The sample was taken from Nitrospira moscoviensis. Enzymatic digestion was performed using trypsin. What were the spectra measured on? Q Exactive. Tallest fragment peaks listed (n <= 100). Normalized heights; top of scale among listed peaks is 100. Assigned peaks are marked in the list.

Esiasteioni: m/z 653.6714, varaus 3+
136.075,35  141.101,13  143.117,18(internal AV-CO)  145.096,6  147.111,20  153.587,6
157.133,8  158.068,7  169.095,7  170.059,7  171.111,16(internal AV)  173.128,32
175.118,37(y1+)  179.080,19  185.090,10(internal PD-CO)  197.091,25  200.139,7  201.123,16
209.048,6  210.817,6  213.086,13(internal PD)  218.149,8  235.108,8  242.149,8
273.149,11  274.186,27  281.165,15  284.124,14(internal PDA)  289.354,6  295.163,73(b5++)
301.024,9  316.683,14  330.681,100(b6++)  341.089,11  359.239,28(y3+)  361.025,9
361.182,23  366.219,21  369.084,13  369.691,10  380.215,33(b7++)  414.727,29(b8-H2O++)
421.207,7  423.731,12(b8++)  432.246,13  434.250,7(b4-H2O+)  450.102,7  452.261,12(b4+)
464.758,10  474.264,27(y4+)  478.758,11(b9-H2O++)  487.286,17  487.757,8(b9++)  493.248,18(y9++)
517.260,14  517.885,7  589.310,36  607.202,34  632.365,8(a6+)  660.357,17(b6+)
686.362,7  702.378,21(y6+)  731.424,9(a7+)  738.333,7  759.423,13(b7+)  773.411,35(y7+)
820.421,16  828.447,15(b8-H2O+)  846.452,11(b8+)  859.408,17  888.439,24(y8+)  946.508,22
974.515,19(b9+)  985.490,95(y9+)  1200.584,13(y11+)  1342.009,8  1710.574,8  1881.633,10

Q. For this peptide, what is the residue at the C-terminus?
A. Arginine, i.e. R.

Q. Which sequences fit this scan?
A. {"RPPTHAVSQPDAIDDAIR": "near certain"}

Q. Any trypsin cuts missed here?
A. Missed sites: 0.